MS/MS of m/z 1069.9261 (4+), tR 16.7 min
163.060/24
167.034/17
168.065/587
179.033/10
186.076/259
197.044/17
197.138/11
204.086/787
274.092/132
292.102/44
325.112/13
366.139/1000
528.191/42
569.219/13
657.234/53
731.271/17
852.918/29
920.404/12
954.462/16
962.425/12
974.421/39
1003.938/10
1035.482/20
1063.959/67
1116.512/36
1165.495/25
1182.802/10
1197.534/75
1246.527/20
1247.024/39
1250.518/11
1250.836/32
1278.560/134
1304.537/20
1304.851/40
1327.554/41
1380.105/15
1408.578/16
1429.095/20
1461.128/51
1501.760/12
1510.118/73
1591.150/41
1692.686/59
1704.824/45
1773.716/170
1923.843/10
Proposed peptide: no confident match
Neutral mass: 4275.675 Da

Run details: Proteins digested either in solution (ISD) or by protein aggregation capture (PAC); optional plasma pretreatments coded SMSC and RPR; LC-MS/MS proteomics. Proteolytic enzyme: trypsin. Precursor fragmentation: HCD.